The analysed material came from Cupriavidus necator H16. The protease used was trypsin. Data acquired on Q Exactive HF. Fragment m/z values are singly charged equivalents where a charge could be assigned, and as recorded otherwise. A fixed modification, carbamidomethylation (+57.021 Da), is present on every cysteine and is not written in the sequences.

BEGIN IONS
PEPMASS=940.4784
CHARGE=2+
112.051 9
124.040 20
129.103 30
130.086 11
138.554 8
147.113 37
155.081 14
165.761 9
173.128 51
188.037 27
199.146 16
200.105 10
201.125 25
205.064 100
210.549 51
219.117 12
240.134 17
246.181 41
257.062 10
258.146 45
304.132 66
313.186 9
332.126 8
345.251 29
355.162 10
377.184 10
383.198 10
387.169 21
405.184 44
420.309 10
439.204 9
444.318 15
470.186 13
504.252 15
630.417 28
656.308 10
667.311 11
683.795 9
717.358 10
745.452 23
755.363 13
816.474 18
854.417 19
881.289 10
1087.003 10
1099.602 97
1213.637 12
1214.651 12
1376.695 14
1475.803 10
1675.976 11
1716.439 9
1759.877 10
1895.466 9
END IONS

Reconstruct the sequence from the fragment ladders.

From precursor m/z 940.4784 and charge 2+, the neutral mass comes to 1878.942 Da.

The y series goes from the C-terminus, and its starting value is water plus a proton (19.018):
y1 147.113: +128.095 = K
y2 246.181: +99.068 = V
y3 345.251: +99.070 = V
y4 444.318: +99.067 = V
y ion 630.417: +186.099 = perhaps W, or S + V (order unknown)
y ion 745.452: +115.035 = a gap consistent with D
y ion 816.474: +71.022 = A
y ion 1099.602: +283.128 = perhaps P + W (order unknown)
y ion 1213.637: +114.035 = N
y ion 1376.695: +163.058 = Y
Gap between the last y ion and the whole peptide (MH+): 503.25 = a gap, left open

b series read N-terminus first; origin at a proton (1.007):
b2 201.125: +200.118 = perhaps L/I + S, or T + V (order unknown)
b3 258.146: +57.021 = G
b4 405.184: +147.038 = M(+15.99)
b5 504.252: +99.068 = V
b6 667.311: +163.059 = Y

Result: [200.118 Da]GM(+15.99)VYN[283.128 Da]A[115.035 Da][186.099 Da]VVVK, incomplete where a mass is shown.

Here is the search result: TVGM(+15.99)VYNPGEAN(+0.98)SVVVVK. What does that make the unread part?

200.118: TV, 200.116 by calculation
283.128: PGE, 283.117 by calculation
115.035: N(+0.98), 115.027 by calculation
186.099: SV, 186.100 by calculation
The whole peptide comes to 1878.940 Da, against 1878.942 measured.

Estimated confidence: 99%
Explained peaks: 129.10 -> y1-18; 130.09 -> y1-17; 147.11 -> y1; 155.08 -> int(PG); 173.13 -> a2; 199.15 -> int(VV); 201.13 -> b2; 205.06 -> int(GM(+15.99)); 240.13 -> b3-18; 246.18 -> y2; 258.15 -> b3; 304.13 -> int(VGM(+15.99)); 345.25 -> y3; 355.16 -> int(PGEA); 377.18 -> a4; 387.17 -> b4-18; 405.18 -> b4; 444.32 -> y4; 470.19 -> int(PGEAN(+0.98)); 504.25 -> b5; 630.42 -> y6; 667.31 -> b6; 717.36 -> b7-64; 745.45 -> y7; 816.47 -> y8; 1099.60 -> y11; 1213.64 -> y12; 1376.70 -> y13; 1475.80 -> y14